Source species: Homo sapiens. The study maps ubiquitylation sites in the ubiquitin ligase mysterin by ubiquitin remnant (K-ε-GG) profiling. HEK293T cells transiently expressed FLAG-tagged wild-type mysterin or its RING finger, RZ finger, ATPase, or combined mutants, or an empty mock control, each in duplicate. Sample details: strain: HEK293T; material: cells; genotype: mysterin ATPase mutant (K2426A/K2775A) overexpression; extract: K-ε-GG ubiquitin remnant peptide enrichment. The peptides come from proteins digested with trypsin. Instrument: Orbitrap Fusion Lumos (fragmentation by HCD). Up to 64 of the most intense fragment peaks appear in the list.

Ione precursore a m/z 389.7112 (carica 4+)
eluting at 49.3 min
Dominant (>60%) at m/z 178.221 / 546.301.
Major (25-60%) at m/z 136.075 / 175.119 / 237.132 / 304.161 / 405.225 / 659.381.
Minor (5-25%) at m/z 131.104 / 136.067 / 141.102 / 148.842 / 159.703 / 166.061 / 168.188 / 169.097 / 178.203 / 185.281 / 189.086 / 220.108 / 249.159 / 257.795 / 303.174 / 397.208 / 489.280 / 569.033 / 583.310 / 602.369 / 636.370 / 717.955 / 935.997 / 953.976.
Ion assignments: 175.12 [y1], 304.16 [y2], 546.30 [y3], 659.38 [y4], 237.13 [b2], 405.23 [b4], 141.10 [internal PA-CO], 169.10 [internal PA], 397.21 [internal PALD], 136.08 [imm Y]
Interpretation: VHPALDTYIK[+114.0429]ER
Conf.: secure
Modifications: a diglycine remnant of ubiquitin on K10
Molecular formula: C69H110N20O21
Calculated monoisotopic mass: 1554.8154 Da
Precursor error: +0.2 ppm
Share of listed intensity explained: 50%
Cleavages seen: 6 of 11
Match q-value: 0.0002
Protein match: Testis-expressed protein 264 (TEX264, Q9Y6I9)
Protein positions: 151-162
Organism: Homo sapiens
Precursor neutral mass: 1554.816 Da